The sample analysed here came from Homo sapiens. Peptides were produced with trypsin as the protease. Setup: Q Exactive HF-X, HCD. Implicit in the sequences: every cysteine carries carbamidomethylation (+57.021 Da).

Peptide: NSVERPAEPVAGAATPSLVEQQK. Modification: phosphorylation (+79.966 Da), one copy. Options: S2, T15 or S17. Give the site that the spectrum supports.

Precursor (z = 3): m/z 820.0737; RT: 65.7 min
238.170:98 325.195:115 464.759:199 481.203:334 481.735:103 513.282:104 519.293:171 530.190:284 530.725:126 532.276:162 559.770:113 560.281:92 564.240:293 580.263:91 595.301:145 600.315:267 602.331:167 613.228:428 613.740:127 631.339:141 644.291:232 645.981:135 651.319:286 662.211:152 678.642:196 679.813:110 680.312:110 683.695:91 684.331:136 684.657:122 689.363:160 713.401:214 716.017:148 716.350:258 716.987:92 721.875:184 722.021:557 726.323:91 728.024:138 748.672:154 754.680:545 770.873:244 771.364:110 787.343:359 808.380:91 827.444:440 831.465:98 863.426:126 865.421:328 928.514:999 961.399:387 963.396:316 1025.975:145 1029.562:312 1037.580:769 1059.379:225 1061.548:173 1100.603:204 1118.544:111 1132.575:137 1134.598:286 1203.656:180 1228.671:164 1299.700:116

It is S2, and not T15, that fits b12++ at 644.291, b8 at 963.396 and y9 at 1029.562. Judged by y8 at 928.514, b8 at 963.396 and y9 at 1029.562, the fit is to S2 and not to S17. The modification is located at S2, i.e. NS[+79.9663]VERPAEPVAGAATPSLVEQQK.

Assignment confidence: 0.99
Matched peaks: 532.28: y4; 631.34: y5; 831.47: y7; 928.51: y8; 464.76: y8++; 1029.56: y9; 1100.60: y10; 1228.67: y12; 1299.70: y13; 963.40: b8; 530.73: b9++; 580.26: b10++; 644.29: b12++; 679.81: b13++; 865.42: b8-H3PO4; 481.74: b9-H3PO4++; 1061.55: b10-H3PO4; 1132.58: b11-H3PO4; 595.30: b12-H3PO4++; 680.31: b13++ 13C